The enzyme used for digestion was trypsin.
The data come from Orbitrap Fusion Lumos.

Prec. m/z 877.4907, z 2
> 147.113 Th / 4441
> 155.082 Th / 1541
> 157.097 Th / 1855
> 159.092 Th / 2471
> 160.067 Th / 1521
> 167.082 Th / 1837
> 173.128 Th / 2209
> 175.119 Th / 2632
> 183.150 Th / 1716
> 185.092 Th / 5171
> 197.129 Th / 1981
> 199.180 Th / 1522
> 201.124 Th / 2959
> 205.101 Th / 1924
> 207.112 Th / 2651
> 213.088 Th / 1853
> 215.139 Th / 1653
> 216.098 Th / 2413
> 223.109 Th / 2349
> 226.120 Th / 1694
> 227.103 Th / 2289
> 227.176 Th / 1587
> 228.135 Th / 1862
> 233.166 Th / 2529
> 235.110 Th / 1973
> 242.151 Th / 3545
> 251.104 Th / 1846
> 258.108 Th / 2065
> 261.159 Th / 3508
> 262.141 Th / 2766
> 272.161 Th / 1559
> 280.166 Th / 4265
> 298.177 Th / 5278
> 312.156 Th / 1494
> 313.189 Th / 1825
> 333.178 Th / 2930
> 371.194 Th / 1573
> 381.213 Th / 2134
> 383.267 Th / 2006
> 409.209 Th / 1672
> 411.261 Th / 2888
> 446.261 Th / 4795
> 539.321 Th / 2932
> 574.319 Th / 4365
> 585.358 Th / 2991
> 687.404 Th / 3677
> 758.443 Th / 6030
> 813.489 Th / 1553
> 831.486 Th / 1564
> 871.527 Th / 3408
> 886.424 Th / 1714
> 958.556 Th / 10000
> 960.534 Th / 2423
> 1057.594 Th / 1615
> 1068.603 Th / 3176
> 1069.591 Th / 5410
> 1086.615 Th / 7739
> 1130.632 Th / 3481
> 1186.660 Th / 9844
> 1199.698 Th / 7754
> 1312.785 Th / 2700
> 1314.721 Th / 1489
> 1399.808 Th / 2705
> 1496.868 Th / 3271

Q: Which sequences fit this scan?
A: GAEPSLLQSLALQLADK (high, 99%)

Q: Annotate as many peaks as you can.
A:
- y(9), 958.56
- y(11), 1199.70
- y(10), 1086.62
- y(7), 758.44
- y(10)-NH3, 1069.59
- PSL internal, 298.18
- PS internal, 185.09
- y(4), 446.26
- y(1), 147.11
- y(5), 574.32
- PSL-H2O internal, 280.17
- y(6), 687.40
- LQ internal, 242.15
- y(8), 871.53
- y(14), 1496.87
- y(10)-H2O, 1068.60
- SL internal, 201.12
- PSLLQ internal, 539.32
- y(3), 333.18
- PSLL internal, 411.26
- y(2), 262.14
- y(13), 1399.81
- y(12), 1312.79
- QS internal, 216.10
- EP internal, 227.10
- SL-CO internal, 173.13
- b(3), 258.11
- PS-CO internal, 157.10
- PS-H2O internal, 167.08
- ALQ internal, 313.19
- LL internal, 227.18
- SLA internal, 272.16
- LL-CO internal, 199.18

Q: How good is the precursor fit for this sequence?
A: The error is +2.7 ppm, given a calculated m/z of 877.4884.